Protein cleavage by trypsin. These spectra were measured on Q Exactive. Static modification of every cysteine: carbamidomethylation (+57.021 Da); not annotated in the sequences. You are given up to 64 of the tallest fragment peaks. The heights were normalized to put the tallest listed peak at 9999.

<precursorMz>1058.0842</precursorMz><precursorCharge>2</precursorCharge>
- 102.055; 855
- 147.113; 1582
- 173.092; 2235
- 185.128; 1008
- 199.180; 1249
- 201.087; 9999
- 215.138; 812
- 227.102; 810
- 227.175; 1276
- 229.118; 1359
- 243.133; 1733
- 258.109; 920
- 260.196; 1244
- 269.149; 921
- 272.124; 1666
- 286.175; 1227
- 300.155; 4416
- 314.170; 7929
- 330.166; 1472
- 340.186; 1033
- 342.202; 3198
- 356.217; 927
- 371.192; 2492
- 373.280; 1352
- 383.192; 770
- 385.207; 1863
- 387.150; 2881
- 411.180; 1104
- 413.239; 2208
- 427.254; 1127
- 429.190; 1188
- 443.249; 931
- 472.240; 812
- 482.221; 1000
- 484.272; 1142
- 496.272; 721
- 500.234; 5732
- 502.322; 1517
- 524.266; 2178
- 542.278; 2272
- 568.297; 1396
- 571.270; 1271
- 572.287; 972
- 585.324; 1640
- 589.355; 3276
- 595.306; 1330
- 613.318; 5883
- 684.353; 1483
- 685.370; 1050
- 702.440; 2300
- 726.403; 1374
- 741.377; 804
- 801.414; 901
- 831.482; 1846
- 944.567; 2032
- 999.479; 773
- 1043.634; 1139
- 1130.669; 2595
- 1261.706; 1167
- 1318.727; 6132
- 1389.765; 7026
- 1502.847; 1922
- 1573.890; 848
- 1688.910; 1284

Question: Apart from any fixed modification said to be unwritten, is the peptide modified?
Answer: No reportable modification.

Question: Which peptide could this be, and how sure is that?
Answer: AEILDAIAGMSVLELSELIK, 99%

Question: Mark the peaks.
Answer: 147.113 (y1) | 260.196 (y2) | 373.280 (y3) | 502.322 (y4) | 589.355 (y5) | 702.440 (y6) | 831.482 (y7) | 944.567 (y8) | 1043.634 (y9) | 1130.669 (y10) | 1261.706 (y11) | 1318.727 (y12) | 1389.765 (y13) | 1502.847 (y14) | 1573.890 (y15) | 1688.910 (y16) | 201.087 (b2) | 314.170 (b3) | 427.254 (b4) | 542.278 (b5) | 613.318 (b6) | 726.403 (b7) | 524.266 (b5-18) | 595.306 (b6-18) | 173.092 (a2) | 286.175 (a3) | 585.324 (a6) | 185.128 (int. AI) | 199.180 (int. IL-28) | 215.138 (int. EI-28) | 227.175 (int. IL) | 229.118 (int. LD) | 243.133 (int. EI) | 300.155 (int. LDA) | 330.166 (int. ELS) | 342.202 (int. ILD) | 356.217 (int. EIL) | 371.192 (int. DAIA) | 413.239 (int. ILDA) | 443.249 (int. LELS) | 102.055 (imm(E))

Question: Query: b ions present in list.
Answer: b2, b3, b4, b5, b6 and b7.

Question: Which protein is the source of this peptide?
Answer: Large ribosomal subunit protein bL12 (rplL, Q7WRE0), residues 6 to 25.

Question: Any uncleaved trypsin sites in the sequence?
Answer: None.

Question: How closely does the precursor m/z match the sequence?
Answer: The theoretical value, m/z 1058.0845, yields a relative error of -0.3 ppm.